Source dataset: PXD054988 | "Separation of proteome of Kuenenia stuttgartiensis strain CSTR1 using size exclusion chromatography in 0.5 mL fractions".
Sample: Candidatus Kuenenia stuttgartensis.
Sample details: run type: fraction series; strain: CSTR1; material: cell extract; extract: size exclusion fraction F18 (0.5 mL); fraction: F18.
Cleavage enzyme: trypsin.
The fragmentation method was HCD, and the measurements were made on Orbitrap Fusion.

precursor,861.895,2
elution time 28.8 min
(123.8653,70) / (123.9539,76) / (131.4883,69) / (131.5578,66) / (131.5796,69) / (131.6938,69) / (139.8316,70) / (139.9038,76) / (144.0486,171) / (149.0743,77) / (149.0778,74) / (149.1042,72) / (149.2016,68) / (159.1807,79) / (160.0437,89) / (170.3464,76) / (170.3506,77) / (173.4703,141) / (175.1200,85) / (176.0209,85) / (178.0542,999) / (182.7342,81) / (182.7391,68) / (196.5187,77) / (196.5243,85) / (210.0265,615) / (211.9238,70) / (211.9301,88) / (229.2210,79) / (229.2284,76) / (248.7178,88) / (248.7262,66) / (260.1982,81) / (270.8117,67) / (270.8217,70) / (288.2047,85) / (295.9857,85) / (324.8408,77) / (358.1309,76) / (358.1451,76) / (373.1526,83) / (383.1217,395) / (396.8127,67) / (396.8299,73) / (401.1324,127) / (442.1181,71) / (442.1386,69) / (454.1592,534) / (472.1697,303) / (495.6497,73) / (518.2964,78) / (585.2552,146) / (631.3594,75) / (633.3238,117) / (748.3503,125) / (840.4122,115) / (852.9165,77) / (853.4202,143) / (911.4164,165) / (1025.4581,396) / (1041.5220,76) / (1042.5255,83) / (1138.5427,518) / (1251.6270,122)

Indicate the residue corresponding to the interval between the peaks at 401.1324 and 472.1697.
The peaks are 71.0373 apart, matching alanine (A) with residue mass 71.0371.

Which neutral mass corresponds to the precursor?
The expression (m/z − 1.00728) × 2 evaluates to 1721.775 Da.

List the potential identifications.
#1 [Gln->pyro-Glu]-QSDSAILNYDDTELR, probability 0.99

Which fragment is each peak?
y1 at 175.1200 | y2 at 288.2047 | b4-18 at 383.1217 | b4 at 401.1324 | b5-18 at 454.1592 | b5 at 472.1697 | y4 at 518.2964 | b6 at 585.2552 | y5 at 633.3238 | y6 at 748.3503 | y7 at 911.4164 | y8 at 1025.4581 | y9 at 1138.5427 | y10 at 1251.6270

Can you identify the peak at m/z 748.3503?
m/z 748.3503 is identified as y6, representing the last 6 residues (DDTELR), charge 1+.

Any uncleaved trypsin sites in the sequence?
No site was missed.

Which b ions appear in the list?
b4, b5 and b6.